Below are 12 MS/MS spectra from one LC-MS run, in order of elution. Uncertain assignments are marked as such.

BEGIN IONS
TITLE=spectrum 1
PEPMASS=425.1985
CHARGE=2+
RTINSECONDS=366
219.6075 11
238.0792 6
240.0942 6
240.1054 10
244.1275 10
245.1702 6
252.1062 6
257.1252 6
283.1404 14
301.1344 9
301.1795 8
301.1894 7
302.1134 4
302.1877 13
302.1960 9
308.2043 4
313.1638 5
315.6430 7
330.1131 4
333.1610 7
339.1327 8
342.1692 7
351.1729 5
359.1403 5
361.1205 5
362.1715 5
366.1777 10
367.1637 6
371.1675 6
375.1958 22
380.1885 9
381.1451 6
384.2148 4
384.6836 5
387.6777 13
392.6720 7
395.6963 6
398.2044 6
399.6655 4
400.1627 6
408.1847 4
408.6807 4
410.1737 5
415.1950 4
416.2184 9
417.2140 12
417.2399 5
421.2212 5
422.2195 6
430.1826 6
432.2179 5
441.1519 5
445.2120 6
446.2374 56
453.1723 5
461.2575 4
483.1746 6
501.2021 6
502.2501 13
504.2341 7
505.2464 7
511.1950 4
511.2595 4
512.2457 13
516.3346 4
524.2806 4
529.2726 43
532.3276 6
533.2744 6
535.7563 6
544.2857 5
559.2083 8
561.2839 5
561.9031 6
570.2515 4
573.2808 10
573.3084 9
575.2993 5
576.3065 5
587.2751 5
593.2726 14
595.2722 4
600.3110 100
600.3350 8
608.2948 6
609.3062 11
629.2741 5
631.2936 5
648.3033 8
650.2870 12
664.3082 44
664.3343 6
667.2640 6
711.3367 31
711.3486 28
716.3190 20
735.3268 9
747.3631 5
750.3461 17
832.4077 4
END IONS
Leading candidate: GQAM(ox)AAER
Match confidence: 95%
Not ruled out: none close
Matched peaks: 257.1252 b3 | 375.1958 y3 | 446.2374 y4 | 529.2726 y5-64 | 593.2726 y5 | 600.3110 y6-64 | 664.3082 y6

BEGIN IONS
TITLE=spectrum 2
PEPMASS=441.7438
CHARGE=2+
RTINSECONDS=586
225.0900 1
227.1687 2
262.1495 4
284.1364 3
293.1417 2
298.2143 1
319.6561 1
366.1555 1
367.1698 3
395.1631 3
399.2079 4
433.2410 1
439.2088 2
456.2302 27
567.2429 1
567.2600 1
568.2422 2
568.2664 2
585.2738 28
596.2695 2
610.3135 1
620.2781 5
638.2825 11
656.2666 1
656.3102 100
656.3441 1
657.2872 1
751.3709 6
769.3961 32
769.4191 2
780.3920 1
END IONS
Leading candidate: LLAEGHSR
Match confidence: 99%
Not ruled out: none close
Matched peaks: 262.1495 y2 | 284.1364 y5-18^2+ | 293.1417 y5^2+ | 298.2143 b3 | 319.6561 y6-18^2+ | 399.2079 y3 | 439.2088 y4-17 | 456.2302 y4 | 567.2600 y5-18 | 568.2422 y5-17 | 585.2738 y5 | 656.3102 y6 | 751.3709 y7-18 | 769.3961 y7

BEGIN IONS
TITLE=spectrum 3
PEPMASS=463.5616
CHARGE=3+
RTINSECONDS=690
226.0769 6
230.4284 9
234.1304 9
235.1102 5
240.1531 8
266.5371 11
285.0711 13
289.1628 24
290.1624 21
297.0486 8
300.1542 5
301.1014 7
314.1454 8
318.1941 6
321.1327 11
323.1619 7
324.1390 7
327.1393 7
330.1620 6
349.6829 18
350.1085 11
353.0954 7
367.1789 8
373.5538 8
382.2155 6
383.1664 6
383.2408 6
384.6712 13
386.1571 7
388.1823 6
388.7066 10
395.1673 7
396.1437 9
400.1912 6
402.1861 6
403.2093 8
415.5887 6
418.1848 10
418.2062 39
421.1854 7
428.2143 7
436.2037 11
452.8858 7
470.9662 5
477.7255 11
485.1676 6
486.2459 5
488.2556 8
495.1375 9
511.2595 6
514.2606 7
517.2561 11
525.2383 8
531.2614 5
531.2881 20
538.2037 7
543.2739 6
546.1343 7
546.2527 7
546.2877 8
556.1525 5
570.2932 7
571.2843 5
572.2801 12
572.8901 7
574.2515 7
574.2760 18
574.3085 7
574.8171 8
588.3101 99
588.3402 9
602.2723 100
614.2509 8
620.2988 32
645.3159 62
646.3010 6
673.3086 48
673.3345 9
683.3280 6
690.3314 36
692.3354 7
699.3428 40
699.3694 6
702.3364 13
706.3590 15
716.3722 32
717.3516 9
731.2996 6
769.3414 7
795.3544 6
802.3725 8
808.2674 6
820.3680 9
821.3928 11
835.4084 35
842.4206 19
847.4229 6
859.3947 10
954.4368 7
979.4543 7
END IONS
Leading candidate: VREC(cam)GAQGLENR
Match confidence: 99%
Not ruled out: none close
Matched peaks: 289.1628 y2 | 300.1542 int. GLE | 314.1454 int. GAQG | 349.6829 y6-18^2+ | 400.1912 y3-18 | 418.2062 y3 | 421.1854 b8-17^2+ | 428.2143 int. QGLE | 477.7255 b9-17^2+ | 486.2459 b9^2+ | 514.2606 y4-17 | 531.2881 y4 | 570.2932 y5-18 | 571.2843 y5-17 | 574.2760 a5 | 588.3101 y5 | 602.2723 b5 | 645.3159 y11^2+ | 673.3086 b6 | 699.3428 y6-17 | 716.3722 y6 | 954.4368 b9-17

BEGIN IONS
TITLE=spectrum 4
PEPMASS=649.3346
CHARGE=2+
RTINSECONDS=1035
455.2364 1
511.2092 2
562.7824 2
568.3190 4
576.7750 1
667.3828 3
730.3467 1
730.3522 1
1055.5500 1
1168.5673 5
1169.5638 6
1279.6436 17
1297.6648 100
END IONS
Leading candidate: KDGSGWVLNGHK
Match confidence: 90%
Not ruled out: none close
Matched peaks: 455.2364 y4 | 568.3190 y5 | 576.7750 y11-17^2+ | 667.3828 y6 | 730.3522 b7 | 1169.5638 y11 | 1297.6648 precursor

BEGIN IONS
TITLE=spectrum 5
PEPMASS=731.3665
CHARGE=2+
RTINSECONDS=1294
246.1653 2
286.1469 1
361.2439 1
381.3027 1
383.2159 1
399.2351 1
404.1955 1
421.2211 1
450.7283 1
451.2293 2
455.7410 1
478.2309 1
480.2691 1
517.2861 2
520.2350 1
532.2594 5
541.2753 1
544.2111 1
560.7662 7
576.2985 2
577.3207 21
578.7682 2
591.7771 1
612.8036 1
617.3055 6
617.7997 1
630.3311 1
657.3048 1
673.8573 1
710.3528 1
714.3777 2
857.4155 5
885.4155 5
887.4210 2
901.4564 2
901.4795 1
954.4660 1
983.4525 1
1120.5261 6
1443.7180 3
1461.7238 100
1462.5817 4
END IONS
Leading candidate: DLIGYGEHPPHAR
Match confidence: 99%
Not ruled out: none close
Matched peaks: 383.2159 y3 | 450.7283 y8^2+ | 480.2691 y4 | 532.2594 y9^2+ | 560.7662 y10^2+ | 577.3207 y5 | 617.3055 y11^2+ | 673.8573 y12^2+ | 714.3777 y6 | 857.4155 a8 | 885.4155 b8 | 1120.5261 y10 | 1461.7238 precursor

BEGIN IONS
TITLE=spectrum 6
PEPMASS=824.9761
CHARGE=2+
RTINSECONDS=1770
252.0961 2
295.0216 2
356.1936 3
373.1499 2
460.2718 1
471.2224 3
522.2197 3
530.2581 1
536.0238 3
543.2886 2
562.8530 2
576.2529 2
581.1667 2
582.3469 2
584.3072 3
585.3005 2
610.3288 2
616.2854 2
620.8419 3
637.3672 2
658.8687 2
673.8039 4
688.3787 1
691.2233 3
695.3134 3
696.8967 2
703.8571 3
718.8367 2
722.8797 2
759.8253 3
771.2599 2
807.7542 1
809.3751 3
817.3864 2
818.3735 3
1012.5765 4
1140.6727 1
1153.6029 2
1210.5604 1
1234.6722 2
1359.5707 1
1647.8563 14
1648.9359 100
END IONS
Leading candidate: VSGPAPKPTVGLEQLR
Match confidence: 60%
Not ruled out: none close
Matched peaks: 637.3672 b7 | 1012.5765 y9 | 1140.6727 y10 | 1648.9359 precursor

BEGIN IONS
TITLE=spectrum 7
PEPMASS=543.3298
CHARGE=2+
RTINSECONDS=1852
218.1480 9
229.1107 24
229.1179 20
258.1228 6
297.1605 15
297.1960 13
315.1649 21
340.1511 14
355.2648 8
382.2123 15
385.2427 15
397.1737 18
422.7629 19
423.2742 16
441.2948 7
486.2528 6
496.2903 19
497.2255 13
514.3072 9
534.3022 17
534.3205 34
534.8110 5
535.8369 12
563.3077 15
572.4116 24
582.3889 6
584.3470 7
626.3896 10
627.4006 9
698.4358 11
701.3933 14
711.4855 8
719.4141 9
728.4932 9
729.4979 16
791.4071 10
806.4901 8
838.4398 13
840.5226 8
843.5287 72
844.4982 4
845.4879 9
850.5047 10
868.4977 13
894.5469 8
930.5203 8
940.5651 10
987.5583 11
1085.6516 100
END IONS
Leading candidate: ELDGVKLLAK
Match confidence: 90%
Not ruled out: none close
Matched peaks: 218.1480 y2 | 340.1511 b3-18 | 355.2648 int. KLL | 397.1737 b4-18 | 534.3205 precursor-18^2+ | 534.8110 precursor-17^2+ | 572.4116 y5 | 711.4855 y7-17 | 728.4932 y7 | 843.5287 y8 | 850.5047 b8-18 | 868.4977 b8 | 1085.6516 precursor

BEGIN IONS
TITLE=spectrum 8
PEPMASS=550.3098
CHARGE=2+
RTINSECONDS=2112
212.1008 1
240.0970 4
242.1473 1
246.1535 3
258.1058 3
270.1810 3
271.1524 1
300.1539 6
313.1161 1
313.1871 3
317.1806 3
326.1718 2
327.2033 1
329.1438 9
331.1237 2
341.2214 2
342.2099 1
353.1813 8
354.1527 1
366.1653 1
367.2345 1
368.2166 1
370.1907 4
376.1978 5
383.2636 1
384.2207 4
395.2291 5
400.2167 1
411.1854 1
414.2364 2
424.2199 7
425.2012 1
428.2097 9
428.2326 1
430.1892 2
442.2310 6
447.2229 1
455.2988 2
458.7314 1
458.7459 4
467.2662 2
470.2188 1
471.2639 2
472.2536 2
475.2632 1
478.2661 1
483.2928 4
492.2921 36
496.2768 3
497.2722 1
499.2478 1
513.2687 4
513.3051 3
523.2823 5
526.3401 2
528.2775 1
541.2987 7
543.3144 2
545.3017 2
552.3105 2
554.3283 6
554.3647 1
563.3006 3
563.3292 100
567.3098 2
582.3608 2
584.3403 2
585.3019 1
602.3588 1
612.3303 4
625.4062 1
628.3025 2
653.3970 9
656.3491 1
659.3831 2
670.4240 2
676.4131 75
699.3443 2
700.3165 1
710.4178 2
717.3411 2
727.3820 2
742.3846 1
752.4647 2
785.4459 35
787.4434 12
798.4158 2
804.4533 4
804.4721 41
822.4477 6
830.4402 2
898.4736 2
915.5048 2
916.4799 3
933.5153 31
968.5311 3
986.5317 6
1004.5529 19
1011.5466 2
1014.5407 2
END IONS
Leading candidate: LQAAGLGENVK
Match confidence: 90%
Not ruled out: none close
Matched peaks: 242.1473 b2 | 313.1871 b3 | 384.2207 b4 | 424.2199 b5-17 | 471.2639 y4-18 | 528.2775 y5-18 | 541.2987 precursor-18^2+ | 554.3283 b6 | 659.3831 y6 | 787.4434 y8 | 968.5311 y10-18 | 986.5317 y10

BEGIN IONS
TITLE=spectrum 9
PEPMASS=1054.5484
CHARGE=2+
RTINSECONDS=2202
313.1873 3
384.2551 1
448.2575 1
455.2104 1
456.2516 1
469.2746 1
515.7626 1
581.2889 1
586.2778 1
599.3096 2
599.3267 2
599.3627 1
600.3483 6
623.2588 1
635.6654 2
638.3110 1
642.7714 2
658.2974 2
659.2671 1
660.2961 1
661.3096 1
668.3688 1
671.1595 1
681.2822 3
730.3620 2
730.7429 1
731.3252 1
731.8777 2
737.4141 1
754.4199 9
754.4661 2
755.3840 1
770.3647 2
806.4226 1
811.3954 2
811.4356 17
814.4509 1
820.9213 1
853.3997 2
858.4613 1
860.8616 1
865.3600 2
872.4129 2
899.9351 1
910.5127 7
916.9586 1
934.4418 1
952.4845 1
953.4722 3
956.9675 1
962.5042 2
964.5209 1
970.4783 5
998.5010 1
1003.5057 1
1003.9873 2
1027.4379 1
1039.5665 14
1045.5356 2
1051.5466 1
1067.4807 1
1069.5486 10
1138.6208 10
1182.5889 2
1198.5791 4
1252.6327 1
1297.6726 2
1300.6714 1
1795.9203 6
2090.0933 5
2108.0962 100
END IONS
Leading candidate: LAQVGEGDTVVEVGPGPGGLTR
Match confidence: 90%
Not ruled out: none close
Matched peaks: 313.1873 b3 | 469.2746 b5 | 581.2889 b6-17 | 600.3483 y6 | 638.3110 b7-17 | 754.4199 y8 | 770.3647 b8 | 811.4356 y9 | 853.3997 b9-18 | 910.5127 y10 | 952.4845 b10-18 | 953.4722 b10-17 | 962.5042 y20^2+ | 970.4783 b10 | 1039.5665 y11 | 1045.5356 precursor-18^2+ | 1051.5466 b11-18 | 1069.5486 b11 | 1138.6208 y12 | 1198.5791 b12 | 1297.6726 b13 | 1795.9203 y19 | 2108.0962 precursor

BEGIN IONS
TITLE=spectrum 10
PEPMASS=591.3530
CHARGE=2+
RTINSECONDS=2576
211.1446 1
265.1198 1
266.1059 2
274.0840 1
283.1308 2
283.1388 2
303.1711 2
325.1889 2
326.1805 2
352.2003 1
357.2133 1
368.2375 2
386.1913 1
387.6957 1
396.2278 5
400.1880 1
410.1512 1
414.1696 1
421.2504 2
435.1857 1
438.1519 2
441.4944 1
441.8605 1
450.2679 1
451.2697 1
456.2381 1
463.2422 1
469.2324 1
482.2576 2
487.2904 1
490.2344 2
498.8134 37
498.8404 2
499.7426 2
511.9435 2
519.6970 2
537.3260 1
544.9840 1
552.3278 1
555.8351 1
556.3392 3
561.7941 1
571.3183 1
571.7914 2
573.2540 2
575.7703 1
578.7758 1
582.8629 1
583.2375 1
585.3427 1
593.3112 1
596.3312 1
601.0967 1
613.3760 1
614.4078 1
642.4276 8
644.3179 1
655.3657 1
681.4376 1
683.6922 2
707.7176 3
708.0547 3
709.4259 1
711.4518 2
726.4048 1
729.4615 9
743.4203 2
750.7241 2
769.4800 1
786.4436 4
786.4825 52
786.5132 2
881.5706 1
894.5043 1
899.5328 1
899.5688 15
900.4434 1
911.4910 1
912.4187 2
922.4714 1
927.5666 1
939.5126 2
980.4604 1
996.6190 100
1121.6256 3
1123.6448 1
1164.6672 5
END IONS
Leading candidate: ANPIGSLQLLR
Match confidence: 99%
Not ruled out: none close
Matched peaks: 211.1446 int. PI | 283.1388 b3 | 325.1889 int. NPI | 396.2278 b4 | 498.8134 y9^2+ | 555.8351 y10^2+ | 642.4276 y5 | 711.4518 y6-18 | 729.4615 y6 | 786.4825 y7 | 894.5043 b9 | 899.5688 y8 | 996.6190 y9

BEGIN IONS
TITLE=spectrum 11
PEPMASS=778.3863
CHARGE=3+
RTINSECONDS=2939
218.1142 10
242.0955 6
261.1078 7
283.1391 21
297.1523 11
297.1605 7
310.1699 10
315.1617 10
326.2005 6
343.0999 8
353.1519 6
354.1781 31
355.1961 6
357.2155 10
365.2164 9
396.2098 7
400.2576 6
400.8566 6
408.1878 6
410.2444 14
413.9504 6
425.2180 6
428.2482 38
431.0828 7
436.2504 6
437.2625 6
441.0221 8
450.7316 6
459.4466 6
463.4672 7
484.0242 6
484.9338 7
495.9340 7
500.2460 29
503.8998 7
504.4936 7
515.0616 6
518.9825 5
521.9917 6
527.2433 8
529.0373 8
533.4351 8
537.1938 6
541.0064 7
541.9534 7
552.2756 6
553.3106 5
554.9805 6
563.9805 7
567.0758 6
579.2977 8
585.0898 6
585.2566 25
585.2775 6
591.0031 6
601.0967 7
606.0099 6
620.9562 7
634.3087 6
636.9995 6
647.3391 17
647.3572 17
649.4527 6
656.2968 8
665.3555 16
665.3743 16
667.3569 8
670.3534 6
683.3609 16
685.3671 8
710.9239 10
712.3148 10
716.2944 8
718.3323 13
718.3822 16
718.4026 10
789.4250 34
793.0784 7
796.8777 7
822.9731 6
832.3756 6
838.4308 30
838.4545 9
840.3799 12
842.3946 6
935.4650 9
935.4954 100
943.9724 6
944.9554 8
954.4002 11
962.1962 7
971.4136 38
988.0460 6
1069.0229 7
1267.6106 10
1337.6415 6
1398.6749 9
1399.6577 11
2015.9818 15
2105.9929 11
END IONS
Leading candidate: AAATLPSAPPMMQMPPAVAPNAAQ
Match confidence: 90%
Not ruled out: none close
Matched peaks: 218.1142 y2 | 283.1391 int. APN | 297.1523 b4-18 | 315.1617 b4 | 354.1781 int. APNA | 365.2164 int. PPAV | 400.2576 a5 | 410.2444 b5-18 | 428.2482 b5 | 500.2460 y5 | 665.3555 b8-18 | 670.3534 y7 | 683.3609 b8 | 716.2944 int. PPMMQM | 838.4308 y9 | 935.4954 y10 | 1267.6106 b13 | 1398.6749 b14

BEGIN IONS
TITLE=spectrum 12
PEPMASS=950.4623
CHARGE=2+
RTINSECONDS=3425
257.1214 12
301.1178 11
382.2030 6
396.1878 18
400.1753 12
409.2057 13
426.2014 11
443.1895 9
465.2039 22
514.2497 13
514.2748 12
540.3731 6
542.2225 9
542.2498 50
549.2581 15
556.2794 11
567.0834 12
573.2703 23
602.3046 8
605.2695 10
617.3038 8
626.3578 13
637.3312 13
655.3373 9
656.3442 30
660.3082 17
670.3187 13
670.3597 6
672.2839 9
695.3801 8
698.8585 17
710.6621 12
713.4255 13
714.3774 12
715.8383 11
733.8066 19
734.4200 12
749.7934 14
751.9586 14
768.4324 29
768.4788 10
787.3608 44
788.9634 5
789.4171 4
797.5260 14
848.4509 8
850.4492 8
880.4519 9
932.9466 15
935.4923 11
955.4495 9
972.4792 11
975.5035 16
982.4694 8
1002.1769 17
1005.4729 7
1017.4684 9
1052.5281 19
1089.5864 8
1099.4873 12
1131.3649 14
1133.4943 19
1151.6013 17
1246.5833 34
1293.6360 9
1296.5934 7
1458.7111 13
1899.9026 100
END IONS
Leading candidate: AAGGADVILDMVGASYFDK
Match confidence: 90%
Not ruled out: none close
Matched peaks: 257.1214 b4 | 409.2057 y3 | 443.1895 b6 | 542.2498 b7 | 637.3312 b8-18 | 655.3373 b8 | 768.4324 b9 | 787.3608 y7 | 1017.4684 y9 | 1899.9026 precursor

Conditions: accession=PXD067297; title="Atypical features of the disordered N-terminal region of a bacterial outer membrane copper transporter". Biological source: Caulobacter vibrioides NA1000. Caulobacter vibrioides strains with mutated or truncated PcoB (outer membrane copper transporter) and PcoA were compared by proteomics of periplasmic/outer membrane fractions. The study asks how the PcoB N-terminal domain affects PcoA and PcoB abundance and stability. Sample conditions: strain: NA1000; medium: PYE. Digestion of the proteins employed trypsin. The mass spectrometer was timsTOF Pro.